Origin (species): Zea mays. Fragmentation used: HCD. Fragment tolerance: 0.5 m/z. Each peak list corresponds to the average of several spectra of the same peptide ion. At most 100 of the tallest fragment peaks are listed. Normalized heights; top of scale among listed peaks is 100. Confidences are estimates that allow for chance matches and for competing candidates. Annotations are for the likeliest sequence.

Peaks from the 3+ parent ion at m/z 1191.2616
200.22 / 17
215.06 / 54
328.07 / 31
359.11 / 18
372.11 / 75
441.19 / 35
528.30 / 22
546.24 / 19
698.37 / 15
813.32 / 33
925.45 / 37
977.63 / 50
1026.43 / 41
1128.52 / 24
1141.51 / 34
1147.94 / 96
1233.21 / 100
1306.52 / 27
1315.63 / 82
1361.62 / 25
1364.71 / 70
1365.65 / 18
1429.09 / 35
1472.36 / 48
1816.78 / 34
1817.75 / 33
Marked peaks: y6(2+) (328.07); b7(2+) (359.11); b4 (441.19); b5 (528.30); b7-18 (698.37); y9 (925.45); y17(2+) (977.63); b21(2+) (1141.51); y22(2+) (1233.21); y23-17(2+) (1306.52); y12 (1361.62); y25(2+) (1429.09); y26(2+) (1472.36); y16 (1816.78); y16 M+1 (1817.75)
Candidates, best first:
1. ILLTSTSEVYGDPLEHPQTEAYW(ox)GNVNPIGVR [probable, 90%]
Modified residues: oxidation on W23; Molecular formula: C160H243N41O52; Monoisotopic mass: 3570.7631 Da; Matched intensity: 51%; Bonds covered: 11 of 31; Order not shown by the fragments: I1-T4, E8-Y10, G11-E15, P17-E20, Y22-W23, G24-V26, N27-R32